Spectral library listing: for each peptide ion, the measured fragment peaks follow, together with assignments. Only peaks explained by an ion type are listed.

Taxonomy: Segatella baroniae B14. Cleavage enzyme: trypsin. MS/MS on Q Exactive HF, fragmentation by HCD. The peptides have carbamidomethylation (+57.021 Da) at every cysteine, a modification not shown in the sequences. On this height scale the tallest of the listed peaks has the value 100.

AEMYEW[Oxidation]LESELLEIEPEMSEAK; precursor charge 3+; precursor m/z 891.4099
201.087[10%] <b2>
215.140[9%] <int(LE-CO)>
217.083[4%] <int(ES)>
218.152[5%] <y2>
227.103[7%] <int(EP)>
243.134[12%] <int(LE)>
293.113[5%] <int(YE)>
329.184[3%] <y3-H2O>
332.127[11%] <b3>
356.218[3%] <int(ELL)>
358.145[6%] <int(PEM)>
396.185[10%] <y7(2+)>
424.153[5%] <int(EMY)>
434.225[13%] <y4>
495.190[8%] <b4>
565.268[13%] <y5>
574.217[5%] <int(PEMSE)>
624.236[6%] <b5>
645.252[6%] <int(PEMSEA)>
694.312[6%] <y6>
773.359[5%] <y7-H2O>
791.361[100%] <y7>
826.313[7%] <b6>
885.403[3%] <prec-H2O(3+)>
902.394[18%] <y8-H2O>
920.402[39%] <y8>
939.388[6%] <b7>
1015.990[5%] <y17-H2O(2+)>
1016.479[7%] <y9-NH3>
1033.487[35%] <y9>
1068.439[9%] <b8>
1137.456[6%] <b9-H2O>
1144.517[7%] <y10-H2O>
1155.480[3%] <b9>
1162.531[30%] <y10>
1266.505[11%] <b10-H2O>
1275.613[16%] <y11>
1284.507[7%] <b10>
1379.592[4%] <b11-H2O>
1388.691[6%] <y12>
1397.592[8%] <b11>
Certainty: good